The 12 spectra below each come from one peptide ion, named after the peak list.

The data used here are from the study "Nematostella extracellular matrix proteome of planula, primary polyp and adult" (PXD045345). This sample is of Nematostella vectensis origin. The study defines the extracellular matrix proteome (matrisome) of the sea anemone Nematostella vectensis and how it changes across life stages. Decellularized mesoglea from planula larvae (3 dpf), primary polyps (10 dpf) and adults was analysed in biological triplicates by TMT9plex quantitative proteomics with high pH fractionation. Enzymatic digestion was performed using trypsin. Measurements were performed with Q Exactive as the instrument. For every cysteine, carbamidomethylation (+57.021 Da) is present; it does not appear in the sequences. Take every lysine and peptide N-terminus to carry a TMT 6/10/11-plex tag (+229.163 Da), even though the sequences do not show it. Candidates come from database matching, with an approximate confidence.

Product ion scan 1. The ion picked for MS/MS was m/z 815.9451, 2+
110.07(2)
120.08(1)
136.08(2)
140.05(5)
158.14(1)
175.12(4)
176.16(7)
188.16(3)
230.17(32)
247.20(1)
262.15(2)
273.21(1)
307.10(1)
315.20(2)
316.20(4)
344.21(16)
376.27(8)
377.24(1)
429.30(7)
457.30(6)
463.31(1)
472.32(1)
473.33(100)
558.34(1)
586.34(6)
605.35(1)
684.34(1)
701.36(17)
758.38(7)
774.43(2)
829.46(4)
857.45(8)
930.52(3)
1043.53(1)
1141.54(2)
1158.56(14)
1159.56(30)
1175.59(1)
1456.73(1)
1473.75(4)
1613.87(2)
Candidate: NIEDGVWDPK
Probability correct: 99%
PTMs: only the fixed ones; Chemical formula: C68[13C]8H117N15[15N]2O22; Backbone bonds with an ion: 9 of 9
Matched peaks: {"y1": 376.27, "y2": 473.33, "y4": 774.43, "y6": 930.52, "b1": 344.21, "b2": 457.30, "b3": 586.34, "b4": 701.36, "b5": 758.38, "b6": 857.45, "b7": 1043.53, "b8": 1158.56, "b4-NH3": 684.34, "b8-NH3": 1141.54, "a2": 429.30, "a3": 558.34, "a6": 829.46, "tag ion": 230.17}

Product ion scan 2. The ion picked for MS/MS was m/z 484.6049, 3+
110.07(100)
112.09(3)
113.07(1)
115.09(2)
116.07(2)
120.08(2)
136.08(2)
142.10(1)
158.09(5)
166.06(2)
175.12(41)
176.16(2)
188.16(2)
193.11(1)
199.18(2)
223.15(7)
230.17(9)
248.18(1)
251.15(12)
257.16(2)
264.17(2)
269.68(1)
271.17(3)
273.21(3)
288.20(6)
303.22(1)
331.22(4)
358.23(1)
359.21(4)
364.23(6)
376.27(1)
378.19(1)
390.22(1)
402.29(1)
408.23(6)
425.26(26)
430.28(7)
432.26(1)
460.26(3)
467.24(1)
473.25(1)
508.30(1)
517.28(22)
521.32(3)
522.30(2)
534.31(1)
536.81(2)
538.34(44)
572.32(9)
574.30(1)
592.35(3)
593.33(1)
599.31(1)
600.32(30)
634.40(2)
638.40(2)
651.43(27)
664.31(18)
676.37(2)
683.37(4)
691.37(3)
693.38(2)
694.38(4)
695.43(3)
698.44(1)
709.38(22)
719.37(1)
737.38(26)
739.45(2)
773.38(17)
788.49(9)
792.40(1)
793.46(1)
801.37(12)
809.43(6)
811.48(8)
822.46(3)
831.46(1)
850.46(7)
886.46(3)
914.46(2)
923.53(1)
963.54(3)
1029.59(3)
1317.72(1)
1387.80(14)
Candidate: ETGM[+15.9949]HLIHIR
Probability correct: 99%
PTMs: oxidation on M4; Chemical formula: C60[13C]4H107N18[15N]O17S; Backbone bonds with an ion: 9 of 9
Matched peaks: {"y1": 175.12, "y2": 288.20, "y3": 425.26, "y4": 538.34, "y4++": 269.68, "y5": 651.43, "y6": 788.49, "b1": 359.21, "b2": 460.26, "b3": 517.28, "b4": 664.31, "b5": 801.37, "b6": 914.46, "y1-NH3": 158.09, "y2-NH3": 271.17, "y3-NH3": 408.23, "y4-NH3": 521.32, "y5-NH3": 634.40, "y9-CH4SO": 1029.59, "b4-CH4SO": 600.32, "b5-CH4SO": 737.38, "b6-CH4SO": 850.46, "b7-CH4SO": 963.54, "a1": 331.22, "a2": 432.26, "a5": 773.38, "a6": 886.46, "internal HL-CO": 223.15, "internal HL": 251.15, "internal HLI": 364.23, "immonium H": 110.07, "immonium R-NH3": 112.09, "tag ion": 230.17}

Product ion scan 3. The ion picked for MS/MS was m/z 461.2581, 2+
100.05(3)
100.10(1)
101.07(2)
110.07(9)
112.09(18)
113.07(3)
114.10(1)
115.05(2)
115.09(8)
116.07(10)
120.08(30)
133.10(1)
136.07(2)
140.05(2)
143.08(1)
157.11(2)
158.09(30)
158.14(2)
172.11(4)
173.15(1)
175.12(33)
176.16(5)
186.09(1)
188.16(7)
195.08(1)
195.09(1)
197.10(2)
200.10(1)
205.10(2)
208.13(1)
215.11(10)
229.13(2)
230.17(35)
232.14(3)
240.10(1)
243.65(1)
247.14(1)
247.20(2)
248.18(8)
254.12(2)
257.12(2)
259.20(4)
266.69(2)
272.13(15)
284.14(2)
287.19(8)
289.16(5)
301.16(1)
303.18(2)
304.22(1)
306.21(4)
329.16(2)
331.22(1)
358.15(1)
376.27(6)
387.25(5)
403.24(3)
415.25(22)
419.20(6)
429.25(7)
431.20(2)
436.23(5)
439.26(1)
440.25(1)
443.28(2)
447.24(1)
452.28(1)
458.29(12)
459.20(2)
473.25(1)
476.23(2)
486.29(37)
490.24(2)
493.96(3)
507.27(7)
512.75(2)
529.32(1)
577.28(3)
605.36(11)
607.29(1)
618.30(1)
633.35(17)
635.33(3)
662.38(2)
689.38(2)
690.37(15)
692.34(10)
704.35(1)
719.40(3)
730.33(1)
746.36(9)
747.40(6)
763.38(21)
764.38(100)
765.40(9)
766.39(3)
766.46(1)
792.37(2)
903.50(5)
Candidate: GQAFGGR
Probability correct: 99%
PTMs: only the fixed ones; Chemical formula: C37[13C]4H65N12[15N]O11; Backbone bonds with an ion: 6 of 6
Matched peaks: {"y1": 175.12, "y2": 232.14, "y3": 289.16, "y4": 436.23, "y5": 507.27, "y6": 635.33, "b1": 287.19, "b2": 415.25, "b3": 486.29, "b4": 633.35, "b5": 690.37, "b6": 747.40, "y1-H2O": 157.11, "y1-NH3": 158.09, "y2-NH3": 215.11, "y3-NH3": 272.13, "y4-NH3": 419.20, "y5-NH3": 490.24, "y6-NH3": 618.30, "a1": 259.20, "a2": 387.25, "a3": 458.29, "a4": 605.36, "a5": 662.38, "a6": 719.40, "internal GG": 115.05, "internal QA-CO": 172.11, "internal QA": 200.10, "internal FG": 205.10, "immonium Q": 101.07, "immonium R-NH3": 112.09, "immonium F": 120.08, "tag ion": 230.17}

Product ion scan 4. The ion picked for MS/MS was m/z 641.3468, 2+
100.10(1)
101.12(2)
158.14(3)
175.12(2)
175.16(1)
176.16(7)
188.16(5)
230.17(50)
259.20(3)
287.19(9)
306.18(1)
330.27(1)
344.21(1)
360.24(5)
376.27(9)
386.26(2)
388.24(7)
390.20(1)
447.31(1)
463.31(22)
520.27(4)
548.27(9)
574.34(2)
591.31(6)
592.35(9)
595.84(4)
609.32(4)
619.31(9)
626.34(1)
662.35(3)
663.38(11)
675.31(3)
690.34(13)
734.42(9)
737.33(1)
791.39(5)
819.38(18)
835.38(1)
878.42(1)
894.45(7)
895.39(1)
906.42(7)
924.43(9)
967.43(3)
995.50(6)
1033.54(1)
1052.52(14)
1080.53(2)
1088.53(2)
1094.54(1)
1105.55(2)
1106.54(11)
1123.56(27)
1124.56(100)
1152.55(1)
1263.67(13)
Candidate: GTCAAESK
Probability correct: 99%
PTMs: only the fixed ones; Chemical formula: C47[13C]8H94N12[15N]2O18S; Backbone bonds with an ion: 7 of 7
Matched peaks: {"y1": 376.27, "y2": 463.31, "y3": 592.35, "y4": 663.38, "y5": 734.42, "y6": 894.45, "y7": 995.50, "b1": 287.19, "b2": 388.24, "b3": 548.27, "b4": 619.31, "b5": 690.34, "b6": 819.38, "b7": 906.42, "y3-H2O": 574.34, "a1": 259.20, "a2": 360.24, "a3": 520.27, "a4": 591.31, "a5": 662.35, "a6": 791.39, "a7": 878.42, "tag ion": 230.17}

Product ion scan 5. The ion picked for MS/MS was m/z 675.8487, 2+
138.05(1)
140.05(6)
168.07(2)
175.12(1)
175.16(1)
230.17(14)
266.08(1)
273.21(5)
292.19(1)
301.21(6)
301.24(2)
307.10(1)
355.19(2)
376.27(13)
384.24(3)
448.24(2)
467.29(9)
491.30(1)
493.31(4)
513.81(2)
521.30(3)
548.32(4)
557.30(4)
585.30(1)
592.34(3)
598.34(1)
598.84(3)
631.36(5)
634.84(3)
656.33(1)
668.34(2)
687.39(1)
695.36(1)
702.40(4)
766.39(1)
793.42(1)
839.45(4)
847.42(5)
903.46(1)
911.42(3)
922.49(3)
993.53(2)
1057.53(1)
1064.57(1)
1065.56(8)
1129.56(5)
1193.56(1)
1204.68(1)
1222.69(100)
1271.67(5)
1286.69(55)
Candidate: AM[+15.9949]HAM[+15.9949]GDK
Probability correct: 90%
PTMs: oxidation on M2 and oxidation on M5; Chemical formula: C50[13C]8H97N13[15N]2O17S2; Backbone bonds with an ion: 7 of 7
Matched peaks: {"y1": 376.27, "y2": 491.30, "y3": 548.32, "y4": 695.36, "y5": 766.39, "y6": 903.46, "b1": 301.21, "b2": 448.24, "b3": 585.30, "b4": 656.33, "y4-CH4SO": 631.36, "y5-CH4SO": 702.40, "y6-CH4SO": 839.45, "b2-CH4SO": 384.24, "b3-CH4SO": 521.30, "b4-CH4SO": 592.34, "b7-CH4SO": 911.42, "a1": 273.21, "a3": 557.30, "tag ion": 230.17}

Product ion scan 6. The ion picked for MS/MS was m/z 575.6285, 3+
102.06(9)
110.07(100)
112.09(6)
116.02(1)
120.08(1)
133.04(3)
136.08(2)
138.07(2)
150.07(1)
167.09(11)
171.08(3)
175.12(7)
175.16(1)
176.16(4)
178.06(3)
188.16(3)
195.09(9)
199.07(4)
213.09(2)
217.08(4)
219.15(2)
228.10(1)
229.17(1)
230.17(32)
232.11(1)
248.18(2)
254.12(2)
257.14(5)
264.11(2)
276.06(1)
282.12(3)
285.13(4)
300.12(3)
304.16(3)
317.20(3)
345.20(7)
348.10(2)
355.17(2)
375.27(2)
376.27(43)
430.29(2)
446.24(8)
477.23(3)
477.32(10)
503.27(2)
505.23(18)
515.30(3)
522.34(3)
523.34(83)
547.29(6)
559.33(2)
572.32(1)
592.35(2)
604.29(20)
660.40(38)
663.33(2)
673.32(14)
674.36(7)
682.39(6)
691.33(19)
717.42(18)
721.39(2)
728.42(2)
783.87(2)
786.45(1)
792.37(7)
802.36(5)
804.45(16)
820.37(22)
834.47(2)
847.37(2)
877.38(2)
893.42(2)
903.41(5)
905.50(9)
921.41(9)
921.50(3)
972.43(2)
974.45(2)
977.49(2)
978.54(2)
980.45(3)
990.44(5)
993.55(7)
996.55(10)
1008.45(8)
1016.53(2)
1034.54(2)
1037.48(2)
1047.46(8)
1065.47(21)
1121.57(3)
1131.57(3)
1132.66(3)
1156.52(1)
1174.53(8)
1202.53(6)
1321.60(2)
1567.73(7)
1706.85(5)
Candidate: DCVSETSGHFK
Probability correct: 99%
PTMs: only the fixed ones; Chemical formula: C68[13C]8H119N17[15N]2O24S; Backbone bonds with an ion: 10 of 10
Matched peaks: {"y1": 376.27, "y2": 523.34, "y3": 660.40, "y4": 717.42, "y5": 804.45, "y6": 905.50, "y7": 1034.54, "y8": 1121.57, "b1": 345.20, "b2": 505.23, "b3": 604.29, "b4": 691.33, "b5": 820.37, "b6": 921.41, "b7": 1008.45, "b8": 1065.47, "b9": 1202.53, "y5-H2O": 786.45, "y7-H2O": 1016.53, "b4-H2O": 673.32, "b5-H2O": 802.36, "b6-H2O": 903.41, "b7-H2O": 990.44, "b8-H2O": 1047.46, "a1": 317.20, "a2": 477.23, "a4": 663.33, "a5": 792.37, "a6": 893.42, "a7": 980.45, "a8": 1037.48, "a9": 1174.53, "internal GH-CO": 167.09, "internal GH": 195.09, "internal SE-H2O": 199.07, "internal SE": 217.08, "internal HF-CO": 257.14, "internal SGH-H2O": 264.11, "internal SGH": 282.12, "internal HF": 285.13, "immonium E": 102.06, "immonium H": 110.07, "immonium F": 120.08, "immonium C(cam)": 133.04, "tag ion": 230.17}

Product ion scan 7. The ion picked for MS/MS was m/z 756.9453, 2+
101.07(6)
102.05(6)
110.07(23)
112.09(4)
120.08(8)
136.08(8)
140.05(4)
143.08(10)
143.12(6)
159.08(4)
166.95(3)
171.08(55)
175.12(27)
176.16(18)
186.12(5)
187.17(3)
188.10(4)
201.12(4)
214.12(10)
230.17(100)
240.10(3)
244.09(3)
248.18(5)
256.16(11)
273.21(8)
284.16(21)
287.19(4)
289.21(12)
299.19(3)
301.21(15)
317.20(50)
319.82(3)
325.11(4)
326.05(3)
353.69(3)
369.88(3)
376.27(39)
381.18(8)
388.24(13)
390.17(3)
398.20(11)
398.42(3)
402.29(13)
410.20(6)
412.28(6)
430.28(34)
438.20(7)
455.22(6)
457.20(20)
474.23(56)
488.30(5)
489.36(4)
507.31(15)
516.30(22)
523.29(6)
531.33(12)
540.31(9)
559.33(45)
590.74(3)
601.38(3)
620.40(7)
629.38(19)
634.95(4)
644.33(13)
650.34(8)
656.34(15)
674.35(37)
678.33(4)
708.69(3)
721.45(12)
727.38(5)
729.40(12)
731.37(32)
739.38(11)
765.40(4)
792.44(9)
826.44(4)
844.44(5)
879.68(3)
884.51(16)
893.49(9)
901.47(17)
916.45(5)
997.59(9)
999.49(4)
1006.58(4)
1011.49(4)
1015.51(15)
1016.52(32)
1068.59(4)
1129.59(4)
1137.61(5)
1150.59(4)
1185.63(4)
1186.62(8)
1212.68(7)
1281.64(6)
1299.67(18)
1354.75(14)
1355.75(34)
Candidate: ASQIYTLMK
Probability correct: 99%
PTMs: only the fixed ones; Chemical formula: C63[13C]8H119N13[15N]2O18S; Backbone bonds with an ion: 8 of 8
Matched peaks: {"y1": 376.27, "y2": 507.31, "y3": 620.40, "y4": 721.45, "y5": 884.51, "y6": 997.59, "y8": 1212.68, "b1": 301.21, "b2": 388.24, "b3": 516.30, "b4": 629.38, "b5": 792.44, "b6": 893.49, "b7": 1006.58, "b8": 1137.61, "a1": 273.21, "a3": 488.30, "a4": 601.38, "immonium Q": 101.07, "immonium Y": 136.08, "tag ion": 230.17}

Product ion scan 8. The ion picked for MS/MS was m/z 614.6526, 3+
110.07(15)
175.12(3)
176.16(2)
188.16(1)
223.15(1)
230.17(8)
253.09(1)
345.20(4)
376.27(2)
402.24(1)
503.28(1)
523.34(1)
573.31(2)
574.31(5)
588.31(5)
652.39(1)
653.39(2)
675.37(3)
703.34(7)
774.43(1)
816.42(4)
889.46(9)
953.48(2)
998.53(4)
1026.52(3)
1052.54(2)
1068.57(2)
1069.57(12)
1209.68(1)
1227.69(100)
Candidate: LCATVDHIDGEVQR
Probability correct: 99%
PTMs: only the fixed ones; Chemical formula: C74[13C]4H129N22[15N]O26S; Backbone bonds with an ion: 9 of 13
Matched peaks: {"y1": 175.12, "y3": 402.24, "y5": 588.31, "y6": 703.34, "y7": 816.42, "y8": 953.48, "b2": 503.28, "b4": 675.37, "b5": 774.43, "b6": 889.46, "b7": 1026.52, "a7": 998.53, "immonium H": 110.07, "tag ion": 230.17}

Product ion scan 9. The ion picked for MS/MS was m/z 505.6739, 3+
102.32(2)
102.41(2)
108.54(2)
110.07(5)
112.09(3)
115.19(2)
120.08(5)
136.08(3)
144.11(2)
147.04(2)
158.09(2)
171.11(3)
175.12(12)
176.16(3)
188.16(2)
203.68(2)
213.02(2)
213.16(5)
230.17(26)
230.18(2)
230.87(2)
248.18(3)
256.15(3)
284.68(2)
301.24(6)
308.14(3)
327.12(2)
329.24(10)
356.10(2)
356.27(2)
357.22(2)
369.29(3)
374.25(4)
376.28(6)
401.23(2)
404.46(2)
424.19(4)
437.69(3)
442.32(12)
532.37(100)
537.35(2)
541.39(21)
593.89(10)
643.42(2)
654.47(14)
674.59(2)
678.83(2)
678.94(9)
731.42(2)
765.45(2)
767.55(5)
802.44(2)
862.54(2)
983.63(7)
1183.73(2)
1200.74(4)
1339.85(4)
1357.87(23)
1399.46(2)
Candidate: VLVIITDKR
Probability correct: 99%
PTMs: only the fixed ones; Chemical formula: C64[13C]8H129N15[15N]2O17; Backbone bonds with an ion: 7 of 8
Matched peaks: {"y1": 175.12, "y2": 532.37, "y7++": 537.35, "y8++": 593.89, "b1": 329.24, "b2": 442.32, "b3": 541.39, "b4": 654.47, "b5": 767.55, "b7": 983.63, "y1-NH3": 158.09, "y4-NH3": 731.42, "a1": 301.24, "internal LV": 213.16, "immonium R-NH3": 112.09, "tag ion": 230.17}

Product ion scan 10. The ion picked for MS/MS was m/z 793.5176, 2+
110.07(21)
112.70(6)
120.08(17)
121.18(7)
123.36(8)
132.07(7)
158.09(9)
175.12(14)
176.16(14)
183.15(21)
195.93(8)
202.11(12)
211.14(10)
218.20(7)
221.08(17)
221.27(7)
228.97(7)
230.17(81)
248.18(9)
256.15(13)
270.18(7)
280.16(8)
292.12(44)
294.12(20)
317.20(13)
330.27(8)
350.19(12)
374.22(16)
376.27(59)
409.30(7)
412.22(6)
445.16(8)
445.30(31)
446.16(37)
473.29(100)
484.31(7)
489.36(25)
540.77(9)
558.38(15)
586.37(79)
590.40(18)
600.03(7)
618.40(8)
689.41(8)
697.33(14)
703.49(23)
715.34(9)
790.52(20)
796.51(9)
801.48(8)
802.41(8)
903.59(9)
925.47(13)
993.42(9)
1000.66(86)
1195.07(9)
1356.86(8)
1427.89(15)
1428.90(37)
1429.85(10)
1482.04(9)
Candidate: SGVIPISLTLK
Probability correct: 99%
PTMs: only the fixed ones; Chemical formula: C68[13C]8H134N14[15N]2O19; Backbone bonds with an ion: 9 of 10
Matched peaks: {"y1": 376.27, "y2": 489.36, "y3": 590.40, "y4": 703.49, "y5": 790.52, "y7": 1000.66, "b1": 317.20, "b2": 374.22, "b3": 473.29, "b4": 586.37, "b6": 796.51, "a3": 445.30, "a4": 558.38, "internal IP-CO": 183.15, "internal IP": 211.14, "internal GVI": 270.18, "tag ion": 230.17}

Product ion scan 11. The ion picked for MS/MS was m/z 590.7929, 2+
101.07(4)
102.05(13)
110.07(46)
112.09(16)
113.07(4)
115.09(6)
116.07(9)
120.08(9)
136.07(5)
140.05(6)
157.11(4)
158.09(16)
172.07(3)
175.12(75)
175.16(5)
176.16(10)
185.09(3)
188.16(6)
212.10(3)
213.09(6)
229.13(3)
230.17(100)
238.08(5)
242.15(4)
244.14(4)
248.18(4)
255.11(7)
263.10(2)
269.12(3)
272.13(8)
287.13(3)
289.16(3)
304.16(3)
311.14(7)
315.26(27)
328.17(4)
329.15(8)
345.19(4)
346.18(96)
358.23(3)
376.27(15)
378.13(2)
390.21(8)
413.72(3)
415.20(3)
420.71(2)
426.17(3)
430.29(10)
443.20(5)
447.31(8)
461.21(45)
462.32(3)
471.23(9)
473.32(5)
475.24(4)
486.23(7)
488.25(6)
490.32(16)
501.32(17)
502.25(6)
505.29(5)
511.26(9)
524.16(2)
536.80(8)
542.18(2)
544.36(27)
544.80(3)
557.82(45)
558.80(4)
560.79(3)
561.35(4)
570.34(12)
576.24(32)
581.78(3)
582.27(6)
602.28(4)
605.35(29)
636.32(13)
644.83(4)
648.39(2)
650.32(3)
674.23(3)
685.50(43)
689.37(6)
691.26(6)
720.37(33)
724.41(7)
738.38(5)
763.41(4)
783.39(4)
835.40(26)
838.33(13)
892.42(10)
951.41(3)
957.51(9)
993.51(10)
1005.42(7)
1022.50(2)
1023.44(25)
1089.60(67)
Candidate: IFDDDGNR
Probability correct: 99%
PTMs: only the fixed ones; Chemical formula: C47[13C]4H78N13[15N]O18; Backbone bonds with an ion: 7 of 7
Matched peaks: {"y1": 175.12, "y2": 289.16, "y3": 346.18, "y4": 461.21, "y5": 576.24, "y6": 691.26, "y7": 838.33, "b2": 490.32, "b3": 605.35, "b4": 720.37, "b5": 835.40, "b6": 892.42, "y1-H2O": 157.11, "y1-NH3": 158.09, "y2-NH3": 272.13, "y3-H2O": 328.17, "y3-NH3": 329.15, "y4-H2O": 443.20, "y6-NH3": 674.23, "a1": 315.26, "a2": 462.32, "prec-H2O++": 581.78, "prec-NH3++": 582.27, "internal FDD": 378.13, "immonium R-NH3": 112.09, "immonium F": 120.08, "tag ion": 230.17}

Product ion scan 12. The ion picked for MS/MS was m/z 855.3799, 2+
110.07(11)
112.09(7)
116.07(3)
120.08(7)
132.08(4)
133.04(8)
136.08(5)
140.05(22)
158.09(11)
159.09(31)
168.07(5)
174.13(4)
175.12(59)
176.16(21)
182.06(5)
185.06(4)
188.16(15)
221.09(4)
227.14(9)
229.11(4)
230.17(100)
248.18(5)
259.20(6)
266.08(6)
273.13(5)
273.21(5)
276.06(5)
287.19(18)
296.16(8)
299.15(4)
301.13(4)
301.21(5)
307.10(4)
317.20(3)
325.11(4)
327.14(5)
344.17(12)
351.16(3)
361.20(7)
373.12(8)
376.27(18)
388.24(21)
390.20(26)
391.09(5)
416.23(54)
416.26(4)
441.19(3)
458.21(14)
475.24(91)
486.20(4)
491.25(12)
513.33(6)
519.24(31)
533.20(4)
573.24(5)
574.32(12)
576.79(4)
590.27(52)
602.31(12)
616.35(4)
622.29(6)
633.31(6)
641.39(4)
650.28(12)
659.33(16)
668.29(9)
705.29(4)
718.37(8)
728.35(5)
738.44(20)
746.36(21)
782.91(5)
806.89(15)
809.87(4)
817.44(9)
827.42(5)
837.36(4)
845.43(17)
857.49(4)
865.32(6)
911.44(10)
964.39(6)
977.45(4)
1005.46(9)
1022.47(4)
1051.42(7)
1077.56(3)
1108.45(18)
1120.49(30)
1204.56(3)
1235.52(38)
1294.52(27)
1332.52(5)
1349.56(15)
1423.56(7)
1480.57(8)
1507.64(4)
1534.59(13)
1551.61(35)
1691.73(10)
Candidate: GEWGSVCDDNWR
Probability correct: 99%
PTMs: only the fixed ones; Chemical formula: C70[13C]4H105N20[15N]O24S; Backbone bonds with an ion: 11 of 11
Matched peaks: {"y1": 175.12, "y2": 361.20, "y3": 475.24, "y4": 590.27, "y5": 705.29, "y6": 865.32, "y7": 964.39, "y8": 1051.42, "y9": 1108.45, "y10": 1294.52, "y11": 1423.56, "b1": 287.19, "b2": 416.23, "b3": 602.31, "b4": 659.33, "b5": 746.36, "b6": 845.43, "b7": 1005.46, "b8": 1120.49, "b9": 1235.52, "b10": 1349.56, "y1-NH3": 158.09, "y2-NH3": 344.17, "y3-NH3": 458.21, "y4-NH3": 573.24, "b5-H2O": 728.35, "b6-H2O": 827.42, "b10-NH3": 1332.52, "a1": 259.20, "a2": 388.24, "a3": 574.32, "a5": 718.37, "a6": 817.44, "internal NW-CO": 273.13, "internal CD": 276.06, "internal NW": 301.13, "internal CDD": 391.09, "immonium R-NH3": 112.09, "immonium C(cam)": 133.04, "immonium W": 159.09, "tag ion": 230.17}